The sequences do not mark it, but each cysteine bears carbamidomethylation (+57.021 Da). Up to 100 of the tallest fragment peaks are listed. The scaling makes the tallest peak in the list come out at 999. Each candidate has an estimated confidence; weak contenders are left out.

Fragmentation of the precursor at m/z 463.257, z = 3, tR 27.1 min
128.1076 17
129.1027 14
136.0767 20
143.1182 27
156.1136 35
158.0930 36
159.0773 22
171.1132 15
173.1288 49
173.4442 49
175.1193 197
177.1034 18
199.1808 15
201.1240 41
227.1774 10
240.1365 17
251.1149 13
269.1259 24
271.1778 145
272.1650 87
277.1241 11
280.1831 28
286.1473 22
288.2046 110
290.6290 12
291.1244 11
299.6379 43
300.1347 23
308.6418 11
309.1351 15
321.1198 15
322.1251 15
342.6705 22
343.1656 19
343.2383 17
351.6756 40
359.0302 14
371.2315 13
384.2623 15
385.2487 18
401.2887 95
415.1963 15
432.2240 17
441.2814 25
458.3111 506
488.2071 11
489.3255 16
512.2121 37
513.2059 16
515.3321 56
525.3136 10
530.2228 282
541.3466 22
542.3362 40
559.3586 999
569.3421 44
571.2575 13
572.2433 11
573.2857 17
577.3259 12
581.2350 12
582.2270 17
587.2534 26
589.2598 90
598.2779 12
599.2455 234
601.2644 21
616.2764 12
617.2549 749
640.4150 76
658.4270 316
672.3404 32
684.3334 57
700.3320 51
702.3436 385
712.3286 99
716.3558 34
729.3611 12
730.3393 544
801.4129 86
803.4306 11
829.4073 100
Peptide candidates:
  EREDSIVTGIIR: secure
Modified residues: none
Bond coverage: 9 of 11
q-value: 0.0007
Species: Fusobacterium nucleatum
Neutral mass: 1386.749 Da
Order taken from the database: E1-E3
Peaks accounted for: 143.1182 -> internal GI-CO | 158.0930 -> y1-NH3 | 159.0773 -> internal TG | 171.1132 -> internal GI | 173.1288 -> internal SI-CO | 175.1193 -> y1 | 199.1808 -> internal II-CO | 201.1240 -> internal SI | 227.1774 -> internal II | 269.1259 -> b2-NH3 | 271.1778 -> y2-NH3 | 280.1831 -> y5 2+ | 288.2046 -> y2 | 309.1351 -> b5 2+ | 371.2315 -> internal IVTG | 384.2623 -> y3-NH3 | 385.2487 -> internal TGII | 401.2887 -> y3 | 415.1963 -> b3 | 441.2814 -> y4-NH3 | 458.3111 -> y4 | 512.2121 -> b4-H2O | 530.2228 -> b4 | 541.3466 -> y5-H2O | 542.3362 -> y5-NH3 | 559.3586 -> y5 | 589.2598 -> a5 | 599.2455 -> b5-H2O | 617.2549 -> b5 | 640.4150 -> y6-H2O | 658.4270 -> y6 | 702.3436 -> a6 | 712.3286 -> b6-H2O | 730.3393 -> b6 | 801.4129 -> a7 | 829.4073 -> b7

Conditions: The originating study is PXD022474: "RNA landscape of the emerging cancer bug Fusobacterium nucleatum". Taxonomy: Fusobacterium nucleatum subsp. nucleatum ATCC 23726. The sample: strain: ATCC 23726. Protease used: trypsin. Note that the data were acquired on Orbitrap Fusion with HCD fragmentation.